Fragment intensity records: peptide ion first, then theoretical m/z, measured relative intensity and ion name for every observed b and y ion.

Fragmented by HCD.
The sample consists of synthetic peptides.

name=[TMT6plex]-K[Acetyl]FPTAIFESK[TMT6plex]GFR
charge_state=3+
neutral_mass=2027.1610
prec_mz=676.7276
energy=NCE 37
 Product m/z    rel. int.          Ion
======================================
     175.119           40           y1
     274.176            2        b2 2+
     322.187            2           y2
     322.702            2        b3 2+
     368.737            4        y4 2+
     373.226           12        b4 2+
     379.209            9           y3
     400.276          100           b1
     408.744            7        b5 2+
     412.253           47        y5 2+
     465.287            3        b6 2+
     476.774            6        y6 2+
     547.344           78           b2
     550.309           14        y7 2+
     606.851           11        y8 2+
     642.369           10        y9 2+
     692.893            9       y10 2+
     736.467            3           y4
     741.419           89       y11 2+
     745.445           16           b4
     814.954           70       y12 2+
     816.482           48           b5
     823.499           12           y5
     825.487            9       b10 2+
     853.998            8       b11 2+
     927.532           17       b12 2+
     929.566           22           b6
     952.541           11           y6
    1076.634            6           b7
    1099.610           20           y7
    1205.677            6           b8
    1212.694            7           y8
    1283.731            4           y9
    1384.779            6          y10
    1481.831           19          y11
    1628.900            5          y12

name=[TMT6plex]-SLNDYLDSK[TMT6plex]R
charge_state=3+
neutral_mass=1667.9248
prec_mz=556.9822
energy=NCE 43
 Product m/z    rel. int.          Ion
======================================
     175.119           61           y1
     266.692            5        y2 2+
     310.208           97        y3 2+
     317.202           40           b1
     367.722            5        y4 2+
     424.264            3        y5 2+
     430.286           23           b2
     505.795           44        y6 2+
     544.329           23           b3
     563.309            3        y7 2+
     619.409           10           y3
     620.330           21        y8 2+
     659.356          100           b4
     676.872            2        y9 2+
     734.436            8           y4
     747.914            6        b9 2+
     822.419           13           b5
     847.520            2           y5
     935.504            3           b6
    1010.583            2           y6
    1050.531            7           b7
    1125.610            1           y7
    1137.562            1           b8

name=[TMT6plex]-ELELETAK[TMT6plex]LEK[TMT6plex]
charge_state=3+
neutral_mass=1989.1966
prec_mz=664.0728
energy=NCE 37
 Product m/z    rel. int.          Ion
======================================
     359.213          100           b1
     376.276           80           y1
     472.297           40           b2
     488.334           40        y4 2+
     505.318           60           y2
     523.852           40        y5 2+
     574.376           80        y6 2+
     601.339          100           b3
     618.402           60           y3
     638.897           20        y7 2+
     686.908           80        b8 2+
     695.440           80        y8 2+
     714.424           40           b4
     743.450           40        b9 2+
     759.961           60        y9 2+
     807.971           60       b10 2+
     816.503          100       y10 2+
     843.466           80           b5
     944.514           40           b6
     975.660           20           y4
    1015.551           20           b7

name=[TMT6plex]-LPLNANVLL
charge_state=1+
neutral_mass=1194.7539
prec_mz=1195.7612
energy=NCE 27
 Product m/z    rel. int.          Ion
======================================
     343.254           54           b1
     440.307            4           b2
     553.391           21           b3
     667.434           26           b4
     738.471           33           b5
     852.514           46           b6
     853.514           72           y8
     951.582          100           b7
    1064.667           76           b8

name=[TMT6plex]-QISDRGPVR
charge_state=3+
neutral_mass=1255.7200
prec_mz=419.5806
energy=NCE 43
 Product m/z    rel. int.          Ion
======================================
     175.119          100           y1
     186.124            4        y3 2+
     274.187           12           y2
     292.685           32        y5 2+
     358.229           62           b1
     371.240           11           y3
     393.714            3        y7 2+
     415.240           24        b5 2+
     428.262           35           y4
     443.751           21        b6 2+
     450.257            8        y8 2+
     471.313           14           b2
     492.277            5        b7 2+
     558.345            9           b3
     673.372           17           b4
     899.506            3           y8

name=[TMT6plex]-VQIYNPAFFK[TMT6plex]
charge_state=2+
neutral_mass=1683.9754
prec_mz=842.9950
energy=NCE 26
 Product m/z    rel. int.          Ion
======================================
     329.239           69           b1
     376.276           34           y1
     457.297           51           b2
     523.344           39           y2
     570.381           59           b3
     670.413           24           y3
     678.879            3        y9 2+
     733.445           47           b4
     741.450            7           y4
     838.502          100           y5
     847.488           93           b5
     944.540            3           b6
     952.545           46           y6
    1015.577           19           b7
    1115.609           62           y7
    1162.646           23           b8
    1228.693           25           y8
    1309.714           17           b9
    1356.751           55           y9

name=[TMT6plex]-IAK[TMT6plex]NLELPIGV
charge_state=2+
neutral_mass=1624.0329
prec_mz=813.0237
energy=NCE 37
 Product m/z    rel. int.          Ion
======================================
     175.108            1           y2
     288.192            4           y3
     343.254           14           b1
     385.245           18           y4
     414.291            3           b2
     498.329            3           y5
     499.842           14        b5 2+
     564.363          100        b6 2+
     620.905           55        b7 2+
     669.431           15        b8 2+
     725.974            8        b9 2+
     754.484            3       b10 2+
     771.549            3           b3
     885.592            5           b4
     998.676            4           b5
    1127.719           19           b6
    1240.803            7           b7

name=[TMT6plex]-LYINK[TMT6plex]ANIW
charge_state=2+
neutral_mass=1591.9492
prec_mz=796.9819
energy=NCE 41
 Product m/z    rel. int.          Ion
======================================
     343.254          100           b1
     506.318           96           b2
     545.855           25        b5 2+
     581.373           33        b6 2+
     619.402           37           b3
     638.395           80        b7 2+
     694.937           10        b8 2+
     733.445           34           b4
     860.519           15           y5
     974.562           26           y6
    1087.646           14           y7
    1250.709           17           y8

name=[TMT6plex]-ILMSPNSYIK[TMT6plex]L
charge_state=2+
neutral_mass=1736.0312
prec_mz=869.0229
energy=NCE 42
 Product m/z    rel. int.          Ion
======================================
     343.254          100           b1
     456.338           83           b2
     489.360           48           y2
     587.379           44           b3
     602.444           17           y3
     674.411           33           b4
     765.507            8           y4
     803.476            2       b10 2+
     852.539            9           y5
     885.507            6           b6
     966.582            3           y6
     972.539            8           b7
    1063.635           16           y7
    1135.602            5           b8
    1150.667            7           y8
    1248.686            3           b9
    1281.707            2           y9
    1394.792            2          y10

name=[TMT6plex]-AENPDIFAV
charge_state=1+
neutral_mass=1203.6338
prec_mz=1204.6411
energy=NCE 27
 Product m/z    rel. int.          Ion
======================================
     430.250           24           b2
     544.293           73           b3
     641.346            8           b4
     661.356            8           y6
     756.373          100           b5
     775.398            3           y7
     869.457           82           b6
    1016.525           67           b7
    1087.562           50           b8

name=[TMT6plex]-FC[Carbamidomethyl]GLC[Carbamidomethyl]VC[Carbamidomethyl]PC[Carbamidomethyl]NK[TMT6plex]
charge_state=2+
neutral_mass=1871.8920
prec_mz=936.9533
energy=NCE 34
 Product m/z    rel. int.          Ion
======================================
     376.276           38           y1
     377.239           32           b1
     490.319           21           y2
     537.269           20           b2
     594.291           22           b3
     650.349            7           y3
     707.375           31           b4
     747.402          100           y4
     867.405           39           b5
     907.433           47           y5
     966.474           29           b6
    1006.501           13           y6
    1126.505           33           b7
    1166.532           17           y7
    1336.637            7           y9
    1383.588            6           b9
    1496.668            7          y10